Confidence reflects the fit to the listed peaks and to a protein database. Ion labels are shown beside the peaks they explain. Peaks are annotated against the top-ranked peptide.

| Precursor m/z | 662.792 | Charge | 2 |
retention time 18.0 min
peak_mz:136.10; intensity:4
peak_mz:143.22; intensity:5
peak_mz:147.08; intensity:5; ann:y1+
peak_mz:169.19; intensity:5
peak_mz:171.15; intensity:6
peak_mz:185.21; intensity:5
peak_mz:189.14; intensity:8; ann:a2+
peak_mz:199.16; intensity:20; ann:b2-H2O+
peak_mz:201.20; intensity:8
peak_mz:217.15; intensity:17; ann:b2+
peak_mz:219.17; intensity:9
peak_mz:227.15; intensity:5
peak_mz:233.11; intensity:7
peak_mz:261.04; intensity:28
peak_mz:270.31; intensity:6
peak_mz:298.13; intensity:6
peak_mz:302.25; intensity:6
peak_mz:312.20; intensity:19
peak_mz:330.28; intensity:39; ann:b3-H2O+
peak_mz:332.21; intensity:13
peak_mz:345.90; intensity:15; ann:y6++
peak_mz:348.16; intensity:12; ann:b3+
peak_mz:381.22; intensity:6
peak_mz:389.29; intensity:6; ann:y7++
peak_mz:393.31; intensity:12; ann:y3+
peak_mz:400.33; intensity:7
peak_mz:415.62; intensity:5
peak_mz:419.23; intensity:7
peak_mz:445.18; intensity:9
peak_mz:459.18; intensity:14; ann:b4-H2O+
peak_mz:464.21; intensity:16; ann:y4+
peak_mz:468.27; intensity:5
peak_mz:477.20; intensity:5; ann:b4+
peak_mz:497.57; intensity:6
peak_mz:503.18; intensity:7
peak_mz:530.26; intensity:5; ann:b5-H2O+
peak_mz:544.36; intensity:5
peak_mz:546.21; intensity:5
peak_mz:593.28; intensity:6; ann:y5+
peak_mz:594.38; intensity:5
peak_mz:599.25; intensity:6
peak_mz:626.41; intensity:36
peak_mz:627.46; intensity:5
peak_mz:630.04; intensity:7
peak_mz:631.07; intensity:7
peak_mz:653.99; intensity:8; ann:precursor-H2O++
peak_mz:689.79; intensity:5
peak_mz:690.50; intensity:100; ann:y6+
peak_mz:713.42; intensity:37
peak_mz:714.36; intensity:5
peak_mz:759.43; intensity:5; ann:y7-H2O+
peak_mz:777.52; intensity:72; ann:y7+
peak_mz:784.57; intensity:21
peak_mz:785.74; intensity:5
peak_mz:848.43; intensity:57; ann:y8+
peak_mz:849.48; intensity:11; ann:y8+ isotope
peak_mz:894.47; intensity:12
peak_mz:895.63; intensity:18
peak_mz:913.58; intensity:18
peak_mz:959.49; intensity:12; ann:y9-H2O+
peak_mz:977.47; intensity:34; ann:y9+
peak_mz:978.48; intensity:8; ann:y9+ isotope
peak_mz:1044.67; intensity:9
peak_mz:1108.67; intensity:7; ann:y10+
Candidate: ESMEASPEAM[+15.9949]VK
Match probability: 99%
Modified residues: oxidation on M10
Chemical formula: C53H89N13O22S2
Explained intensity: 56%
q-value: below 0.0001
From protein: MAP7 domain-containing protein 3 (MAP7D3, Q8IWC1)
Observed mass: 1323.569 Da

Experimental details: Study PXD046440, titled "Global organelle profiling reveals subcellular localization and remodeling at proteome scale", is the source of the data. Species in the dataset: Homo sapiens and Human coronavirus OC43. Sample details: strain: HEK293; material: cells. Proteins were proteolysed with trypsin. How were the spectra acquired? On Orbitrap Fusion Lumos, using HCD. Fragment masses are of low resolution, good to about 0.5 m/z.